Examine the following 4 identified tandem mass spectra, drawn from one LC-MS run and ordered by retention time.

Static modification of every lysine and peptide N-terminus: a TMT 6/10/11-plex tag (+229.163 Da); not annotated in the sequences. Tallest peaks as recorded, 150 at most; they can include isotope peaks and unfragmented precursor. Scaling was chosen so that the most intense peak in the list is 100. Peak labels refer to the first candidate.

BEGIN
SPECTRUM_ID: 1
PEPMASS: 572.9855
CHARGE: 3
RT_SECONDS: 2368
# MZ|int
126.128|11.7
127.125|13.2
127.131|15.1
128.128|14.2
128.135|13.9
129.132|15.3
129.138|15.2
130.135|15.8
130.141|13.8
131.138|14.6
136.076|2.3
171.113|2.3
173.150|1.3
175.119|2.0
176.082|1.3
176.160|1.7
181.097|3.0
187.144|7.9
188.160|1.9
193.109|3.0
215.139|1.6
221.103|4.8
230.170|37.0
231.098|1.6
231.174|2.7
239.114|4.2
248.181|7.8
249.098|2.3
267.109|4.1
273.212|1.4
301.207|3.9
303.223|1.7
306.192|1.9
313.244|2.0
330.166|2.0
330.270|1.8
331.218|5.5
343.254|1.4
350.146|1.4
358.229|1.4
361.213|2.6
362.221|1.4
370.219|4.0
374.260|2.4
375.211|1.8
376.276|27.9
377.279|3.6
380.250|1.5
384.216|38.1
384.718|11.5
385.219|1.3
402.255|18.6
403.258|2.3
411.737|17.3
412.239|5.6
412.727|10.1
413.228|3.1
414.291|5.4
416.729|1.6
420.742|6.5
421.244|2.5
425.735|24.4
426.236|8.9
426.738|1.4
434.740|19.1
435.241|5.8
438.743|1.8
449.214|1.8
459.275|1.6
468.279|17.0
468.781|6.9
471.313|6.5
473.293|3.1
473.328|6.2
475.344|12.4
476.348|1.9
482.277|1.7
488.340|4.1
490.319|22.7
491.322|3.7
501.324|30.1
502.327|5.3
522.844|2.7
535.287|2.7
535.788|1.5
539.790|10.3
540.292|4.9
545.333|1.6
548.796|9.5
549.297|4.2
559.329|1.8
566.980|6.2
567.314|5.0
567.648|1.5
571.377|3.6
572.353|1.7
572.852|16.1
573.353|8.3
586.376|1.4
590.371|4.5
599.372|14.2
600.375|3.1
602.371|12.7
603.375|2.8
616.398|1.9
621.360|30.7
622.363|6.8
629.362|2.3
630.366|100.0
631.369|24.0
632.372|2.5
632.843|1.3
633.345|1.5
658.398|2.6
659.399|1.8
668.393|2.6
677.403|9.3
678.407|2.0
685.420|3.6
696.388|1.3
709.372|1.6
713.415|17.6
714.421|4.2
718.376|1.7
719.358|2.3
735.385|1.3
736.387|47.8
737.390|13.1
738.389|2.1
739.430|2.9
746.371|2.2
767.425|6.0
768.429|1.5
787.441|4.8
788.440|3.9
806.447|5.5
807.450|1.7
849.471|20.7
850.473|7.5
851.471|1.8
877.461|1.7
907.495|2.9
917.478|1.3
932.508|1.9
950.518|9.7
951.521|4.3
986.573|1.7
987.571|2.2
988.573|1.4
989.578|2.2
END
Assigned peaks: 376.276 = y(1) | 490.319 = y(2) | 621.360 = y(3) | 736.387 = y(4) | 849.471 = y(5) | 950.518 = y(6) | 331.218 = b(1) | 402.255 = b(2) | 501.324 = b(3) | 630.366 = b(4) | 767.425 = b(5) | 384.216 = b(5)(2+) | 434.740 = b(6)(2+) | 548.796 = b(8)(2+) | 473.293 = y(2)-NH3 | 718.376 = y(4)-H2O | 719.358 = y(4)-NH3 | 416.729 = y(5)-NH3(2+) | 932.508 = y(6)-H2O | 535.287 = y(7)-H2O(2+) | 375.211 = b(5)-H2O(2+) | 425.735 = b(6)-H2O(2+) | 482.277 = b(7)-H2O(2+) | 539.790 = b(8)-H2O(2+) | 303.223 = a(1) | 374.260 = a(2) | 473.328 = a(3) | 602.371 = a(4) | 739.430 = a(5) | 566.980 = precursor-H2O(3+) | 171.113 = int. AV | 187.144 = int. TI-CO | 215.139 = int. TI | 221.103 = int. HT-H2O | 239.114 = int. HT | 249.098 = int. EH-H2O | 267.109 = int. EH | 330.166 = int. TID | 230.170 = whole tag | 126.128 = reporter ion | 127.125 = reporter ion | 127.131 = reporter ion | 128.128 = reporter ion | 128.135 = reporter ion | 129.132 = reporter ion | 129.138 = reporter ion | 130.135 = reporter ion | 130.141 = reporter ion | 131.138 = reporter ion | 231.174 = whole tag isotope | 377.279 = y(1) isotope | 384.718 = b(5)(2+) isotope | 385.219 = b(5)(2+) 2nd isotope | 403.258 = b(2) isotope | 426.236 = b(6)-H2O(2+) isotope | 426.738 = b(6)-H2O(2+) 2nd isotope | 435.241 = b(6)(2+) isotope | 491.322 = y(2) isotope | 502.327 = b(3) isotope | 535.788 = y(7)-H2O(2+) isotope | 540.292 = b(8)-H2O(2+) isotope | 549.297 = b(8)(2+) isotope | 567.314 = precursor-H2O(3+) isotope | 567.648 = precursor-H2O(3+) 2nd isotope | 603.375 = a(4) isotope | 622.363 = y(3) isotope | 631.369 = b(4) isotope | 632.372 = b(4) 2nd isotope | 737.390 = y(4) isotope | 738.389 = y(4) 2nd isotope | 768.429 = b(5) isotope | 850.473 = y(5) isotope | 851.471 = y(5) 2nd isotope | 951.521 = y(6) isotope
Possible sequences:
- TAVEHTIDMNK (prob. 0.99)
Explained intensity: 73%
Apparently also in the isolation window: ALGQNPTESDVK (3+, m/z 572.99): 414.291 = b(2) | 471.313 = b(3) | 475.344 = y(2) | 590.371 = y(3) | 599.372 = b(4) | 677.403 = y(4) | 713.415 = b(5) | 806.447 = y(5) | 907.495 = y(6)

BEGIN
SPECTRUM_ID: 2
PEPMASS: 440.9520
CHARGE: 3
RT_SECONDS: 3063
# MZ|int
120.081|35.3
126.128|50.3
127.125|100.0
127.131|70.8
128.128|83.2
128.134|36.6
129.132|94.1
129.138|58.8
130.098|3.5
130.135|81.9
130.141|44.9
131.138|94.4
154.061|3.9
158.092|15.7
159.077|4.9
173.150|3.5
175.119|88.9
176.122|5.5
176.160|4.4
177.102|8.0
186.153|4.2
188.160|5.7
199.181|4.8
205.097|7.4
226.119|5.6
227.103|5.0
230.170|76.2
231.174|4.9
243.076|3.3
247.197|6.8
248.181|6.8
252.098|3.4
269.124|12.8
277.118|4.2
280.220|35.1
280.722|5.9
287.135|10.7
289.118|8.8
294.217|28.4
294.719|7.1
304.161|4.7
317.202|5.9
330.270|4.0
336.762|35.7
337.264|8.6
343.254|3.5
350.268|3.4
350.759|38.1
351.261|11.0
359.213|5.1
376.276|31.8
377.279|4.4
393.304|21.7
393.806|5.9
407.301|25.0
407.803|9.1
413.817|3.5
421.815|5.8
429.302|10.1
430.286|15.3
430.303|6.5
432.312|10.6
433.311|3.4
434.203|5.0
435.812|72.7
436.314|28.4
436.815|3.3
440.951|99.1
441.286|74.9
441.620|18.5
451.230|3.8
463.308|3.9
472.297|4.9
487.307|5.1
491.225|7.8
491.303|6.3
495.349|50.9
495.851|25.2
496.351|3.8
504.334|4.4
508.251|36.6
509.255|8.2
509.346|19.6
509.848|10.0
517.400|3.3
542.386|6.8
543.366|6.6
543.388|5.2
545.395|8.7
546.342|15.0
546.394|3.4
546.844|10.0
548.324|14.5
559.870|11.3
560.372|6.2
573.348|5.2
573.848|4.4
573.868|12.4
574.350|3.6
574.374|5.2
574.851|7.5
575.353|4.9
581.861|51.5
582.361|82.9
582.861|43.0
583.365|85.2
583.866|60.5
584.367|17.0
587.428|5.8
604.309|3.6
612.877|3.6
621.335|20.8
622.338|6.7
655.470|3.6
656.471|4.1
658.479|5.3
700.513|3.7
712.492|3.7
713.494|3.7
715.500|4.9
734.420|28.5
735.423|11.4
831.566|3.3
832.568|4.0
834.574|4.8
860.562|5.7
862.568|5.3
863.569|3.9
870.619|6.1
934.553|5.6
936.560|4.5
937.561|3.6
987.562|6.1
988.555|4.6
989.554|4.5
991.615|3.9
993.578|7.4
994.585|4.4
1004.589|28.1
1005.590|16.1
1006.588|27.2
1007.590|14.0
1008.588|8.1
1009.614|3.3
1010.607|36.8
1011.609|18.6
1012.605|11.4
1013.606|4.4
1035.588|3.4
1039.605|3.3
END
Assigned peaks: 175.119 = y(1) | 304.161 = y(2) | 451.230 = y(3) | 226.119 = y(3)(2+) | 508.251 = y(4) | 621.335 = y(5) | 734.420 = y(6) | 587.428 = b(1) | 294.217 = b(1)(2+) | 700.513 = b(2) | 350.759 = b(2)(2+) | 407.301 = b(3)(2+) | 870.619 = b(4) | 435.812 = b(4)(2+) | 509.346 = b(5)(2+) | 573.868 = b(6)(2+) | 158.092 = y(1)-NH3 | 287.135 = y(2)-NH3 | 434.203 = y(3)-NH3 | 491.225 = y(4)-NH3 | 604.309 = y(5)-NH3 | 440.951 = precursor(3+) | 120.081 = imm F | 230.170 = whole tag | 126.128 = reporter ion | 127.125 = reporter ion | 127.131 = reporter ion | 128.128 = reporter ion | 128.134 = reporter ion | 129.132 = reporter ion | 129.138 = reporter ion | 130.135 = reporter ion | 130.141 = reporter ion | 131.138 = reporter ion | 176.122 = y(1) isotope | 231.174 = whole tag isotope | 294.719 = b(1)(2+) isotope | 351.261 = b(2)(2+) isotope | 407.803 = b(3)(2+) isotope | 436.314 = b(4)(2+) isotope | 436.815 = b(4)(2+) 2nd isotope | 441.286 = precursor(3+) isotope | 441.620 = precursor(3+) 2nd isotope | 509.255 = y(4) isotope | 509.848 = b(5)(2+) isotope | 574.374 = b(6)(2+) isotope | 622.338 = y(5) isotope | 735.423 = y(6) isotope
Possible sequences:
- KLIGFER (prob. 0.99)
Explained intensity: 57%

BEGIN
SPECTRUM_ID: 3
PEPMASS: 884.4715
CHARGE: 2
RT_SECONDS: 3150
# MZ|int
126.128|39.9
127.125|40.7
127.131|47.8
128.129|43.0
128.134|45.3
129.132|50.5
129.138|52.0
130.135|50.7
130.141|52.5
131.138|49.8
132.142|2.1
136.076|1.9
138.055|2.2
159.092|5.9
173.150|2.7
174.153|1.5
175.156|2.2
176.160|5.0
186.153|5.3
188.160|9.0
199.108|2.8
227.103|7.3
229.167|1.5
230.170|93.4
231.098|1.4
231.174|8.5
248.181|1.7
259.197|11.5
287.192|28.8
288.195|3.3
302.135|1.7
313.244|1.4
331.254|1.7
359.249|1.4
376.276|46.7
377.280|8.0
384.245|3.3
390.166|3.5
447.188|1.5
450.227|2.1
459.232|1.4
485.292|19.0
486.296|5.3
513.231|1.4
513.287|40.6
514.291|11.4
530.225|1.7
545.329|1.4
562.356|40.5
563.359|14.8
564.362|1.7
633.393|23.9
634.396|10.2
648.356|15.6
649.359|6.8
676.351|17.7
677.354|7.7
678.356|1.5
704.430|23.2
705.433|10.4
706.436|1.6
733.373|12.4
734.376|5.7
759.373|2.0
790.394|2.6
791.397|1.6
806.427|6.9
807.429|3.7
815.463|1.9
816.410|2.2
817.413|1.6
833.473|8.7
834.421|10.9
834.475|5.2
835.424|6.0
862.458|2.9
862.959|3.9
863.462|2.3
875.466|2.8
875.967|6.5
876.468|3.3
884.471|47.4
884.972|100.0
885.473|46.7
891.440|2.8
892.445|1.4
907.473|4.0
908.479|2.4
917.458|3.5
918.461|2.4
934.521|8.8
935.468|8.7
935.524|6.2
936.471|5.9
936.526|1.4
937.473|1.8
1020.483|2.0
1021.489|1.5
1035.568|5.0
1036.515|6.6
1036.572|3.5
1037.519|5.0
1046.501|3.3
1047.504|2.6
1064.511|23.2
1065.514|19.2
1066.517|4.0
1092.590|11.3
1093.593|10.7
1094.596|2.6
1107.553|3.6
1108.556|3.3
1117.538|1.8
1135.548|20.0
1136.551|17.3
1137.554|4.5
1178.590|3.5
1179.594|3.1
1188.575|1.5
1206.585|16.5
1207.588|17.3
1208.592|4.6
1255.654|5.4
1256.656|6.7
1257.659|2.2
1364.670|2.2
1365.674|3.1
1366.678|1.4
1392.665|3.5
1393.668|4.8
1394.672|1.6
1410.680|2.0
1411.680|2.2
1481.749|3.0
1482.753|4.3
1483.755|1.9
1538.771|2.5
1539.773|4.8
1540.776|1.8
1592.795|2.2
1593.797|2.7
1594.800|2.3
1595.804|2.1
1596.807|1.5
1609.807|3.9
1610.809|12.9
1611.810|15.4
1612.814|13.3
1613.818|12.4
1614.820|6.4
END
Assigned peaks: 376.276 = y(1) | 562.356 = y(2) | 633.393 = y(3) | 704.430 = y(4) | 833.473 = y(5) | 934.521 = y(6) | 1035.568 = y(7) | 1092.590 = y(8) | 1255.654 = y(9) | 1481.749 = y(11) | 287.192 = b(1) | 384.245 = b(2) | 513.287 = b(3) | 676.351 = b(4) | 733.373 = b(5) | 834.421 = b(6) | 935.468 = b(7) | 1064.511 = b(8) | 1135.548 = b(9) | 1206.585 = b(10) | 1392.665 = b(11) | 359.249 = y(1)-NH3 | 545.329 = y(2)-NH3 | 815.463 = y(5)-H2O | 816.410 = b(6)-H2O | 917.458 = b(7)-H2O | 1046.501 = b(8)-H2O | 1117.538 = b(9)-H2O | 1188.575 = b(10)-H2O | 259.197 = a(1) | 485.292 = a(3) | 648.356 = a(4) | 806.427 = a(6) | 907.473 = a(7) | 1036.515 = a(8) | 1107.553 = a(9) | 1178.590 = a(10) | 1364.670 = a(11) | 875.466 = precursor-H2O(2+) | 884.471 = precursor(2+) | 199.108 = int. PE-CO | 227.103 = int. PE | 231.098 = int. TE | 302.135 = int. TEA | 390.166 = int. PEY | 447.188 = int. PEYG | 136.076 = imm Y | 159.092 = imm W | 230.170 = whole tag | 126.128 = reporter ion | 127.125 = reporter ion | 127.131 = reporter ion | 128.129 = reporter ion | 128.134 = reporter ion | 129.132 = reporter ion | 129.138 = reporter ion | 130.135 = reporter ion | 130.141 = reporter ion | 131.138 = reporter ion | 132.142 = reporter ion isotope | 231.174 = whole tag isotope | 288.195 = b(1) isotope | 377.280 = y(1) isotope | 486.296 = a(3) isotope | 514.291 = b(3) isotope | 563.359 = y(2) isotope | 564.362 = y(2) 2nd isotope | 634.396 = y(3) isotope | 649.359 = a(4) isotope | 677.354 = b(4) isotope | 678.356 = b(4) 2nd isotope | 705.433 = y(4) isotope | 706.436 = y(4) 2nd isotope | 734.376 = b(5) isotope | 807.429 = a(6) isotope | 817.413 = b(6)-H2O isotope | 834.475 = y(5) isotope | 835.424 = b(6) isotope | 884.972 = precursor(2+) isotope | 885.473 = precursor(2+) 2nd isotope | 908.479 = a(7) isotope | 918.461 = b(7)-H2O isotope | 935.524 = y(6) isotope | 936.471 = b(7) isotope | 936.526 = y(6) 2nd isotope | 937.473 = b(7) 2nd isotope | 1036.572 = y(7) isotope | 1037.519 = a(8) isotope | 1047.504 = b(8)-H2O isotope | 1065.514 = b(8) isotope | 1066.517 = b(8) 2nd isotope | 1093.593 = y(8) isotope | 1094.596 = y(8) 2nd isotope | 1108.556 = a(9) isotope | 1136.551 = b(9) isotope | 1137.554 = b(9) 2nd isotope | 1179.594 = a(10) isotope | 1207.588 = b(10) isotope | 1208.592 = b(10) 2nd isotope | 1256.656 = y(9) isotope | 1257.659 = y(9) 2nd isotope | 1365.674 = a(11) isotope | 1366.678 = a(11) 2nd isotope | 1393.668 = b(11) isotope | 1394.672 = b(11) 2nd isotope | 1482.753 = y(11) isotope | 1483.755 = y(11) 2nd isotope
Possible sequences:
- GPEYGTTEAAWK (prob. 0.99)
Explained intensity: 90%

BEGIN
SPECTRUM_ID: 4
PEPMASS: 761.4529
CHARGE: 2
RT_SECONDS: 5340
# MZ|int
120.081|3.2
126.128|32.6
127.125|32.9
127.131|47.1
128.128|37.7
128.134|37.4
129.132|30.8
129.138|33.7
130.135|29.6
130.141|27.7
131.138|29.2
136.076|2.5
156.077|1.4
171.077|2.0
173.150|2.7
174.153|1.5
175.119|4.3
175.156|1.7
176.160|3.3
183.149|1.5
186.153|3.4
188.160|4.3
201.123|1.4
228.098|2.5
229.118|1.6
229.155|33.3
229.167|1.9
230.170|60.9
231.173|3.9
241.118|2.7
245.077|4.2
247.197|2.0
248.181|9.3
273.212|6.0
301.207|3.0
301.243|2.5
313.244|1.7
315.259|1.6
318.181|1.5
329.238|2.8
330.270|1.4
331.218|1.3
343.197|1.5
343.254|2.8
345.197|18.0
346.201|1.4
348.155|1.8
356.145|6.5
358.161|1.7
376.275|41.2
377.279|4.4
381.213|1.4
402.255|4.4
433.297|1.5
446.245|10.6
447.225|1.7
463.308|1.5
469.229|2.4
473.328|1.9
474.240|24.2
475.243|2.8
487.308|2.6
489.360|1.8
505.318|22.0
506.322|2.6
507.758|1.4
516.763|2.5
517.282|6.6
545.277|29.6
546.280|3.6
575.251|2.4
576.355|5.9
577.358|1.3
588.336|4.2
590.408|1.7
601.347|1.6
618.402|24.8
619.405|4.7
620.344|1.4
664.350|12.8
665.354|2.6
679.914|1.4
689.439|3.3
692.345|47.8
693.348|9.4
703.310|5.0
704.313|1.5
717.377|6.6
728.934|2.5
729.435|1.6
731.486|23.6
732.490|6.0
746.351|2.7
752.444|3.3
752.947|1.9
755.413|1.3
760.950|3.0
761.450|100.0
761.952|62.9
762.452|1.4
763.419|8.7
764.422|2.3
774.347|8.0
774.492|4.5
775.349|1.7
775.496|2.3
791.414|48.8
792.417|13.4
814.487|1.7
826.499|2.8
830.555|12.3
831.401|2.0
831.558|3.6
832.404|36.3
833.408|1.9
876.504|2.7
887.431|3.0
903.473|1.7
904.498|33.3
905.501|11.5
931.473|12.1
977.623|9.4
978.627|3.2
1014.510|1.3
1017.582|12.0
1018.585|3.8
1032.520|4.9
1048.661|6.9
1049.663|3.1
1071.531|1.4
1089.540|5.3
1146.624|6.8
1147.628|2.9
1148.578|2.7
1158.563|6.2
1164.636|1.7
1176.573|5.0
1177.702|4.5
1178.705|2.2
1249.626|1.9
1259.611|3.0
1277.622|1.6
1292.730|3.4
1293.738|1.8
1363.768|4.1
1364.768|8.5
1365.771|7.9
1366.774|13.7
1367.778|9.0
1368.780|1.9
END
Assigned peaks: 376.275 = y(1) | 505.318 = y(2) | 618.402 = y(3) | 731.486 = y(4) | 830.555 = y(5) | 977.623 = y(6) | 1048.661 = y(7) | 1177.702 = y(8) | 345.197 = b(1) | 474.240 = b(2) | 545.277 = b(3) | 692.345 = b(4) | 791.414 = b(5) | 904.498 = b(6) | 1017.582 = b(7) | 1146.624 = b(8) | 487.308 = y(2)-H2O | 446.245 = a(2) | 517.282 = a(3) | 664.350 = a(4) | 763.419 = a(5) | 876.504 = a(6) | 752.444 = precursor-H2O(2+) | 761.450 = precursor(2+) | 318.181 = int. AFV | 348.155 = int. EAF | 447.225 = int. EAFV | 120.081 = imm F | 230.170 = whole tag | 126.128 = reporter ion | 127.125 = reporter ion | 127.131 = reporter ion | 128.128 = reporter ion | 128.134 = reporter ion | 129.132 = reporter ion | 129.138 = reporter ion | 130.135 = reporter ion | 130.141 = reporter ion | 131.138 = reporter ion | 231.173 = whole tag isotope | 346.201 = b(1) isotope | 377.279 = y(1) isotope | 475.243 = b(2) isotope | 506.322 = y(2) isotope | 546.280 = b(3) isotope | 619.405 = y(3) isotope | 665.354 = a(4) isotope | 693.348 = b(4) isotope | 732.490 = y(4) isotope | 752.947 = precursor-H2O(2+) isotope | 761.952 = precursor(2+) isotope | 762.452 = precursor(2+) 2nd isotope | 764.422 = a(5) isotope | 792.417 = b(5) isotope | 831.558 = y(5) isotope | 905.501 = b(6) isotope | 978.627 = y(6) isotope | 1018.585 = b(7) isotope | 1049.663 = y(7) isotope | 1147.628 = b(8) isotope | 1178.705 = y(8) isotope
Possible sequences:
- DEAFVIIEK (prob. 0.99)
Explained intensity: 75%

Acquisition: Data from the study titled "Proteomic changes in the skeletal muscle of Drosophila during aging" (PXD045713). The sample under study is from Drosophila melanogaster. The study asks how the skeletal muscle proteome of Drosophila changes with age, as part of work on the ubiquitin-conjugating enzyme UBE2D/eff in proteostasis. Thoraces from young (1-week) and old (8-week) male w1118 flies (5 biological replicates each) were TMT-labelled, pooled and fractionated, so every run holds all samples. The sample: run type: fraction series; strain: w1118; material: thorax (skeletal muscle), male; mixed conditions: age 1 week and 8 weeks; fraction: 13. Protease used: trypsin. Measured on Orbitrap Fusion (HCD).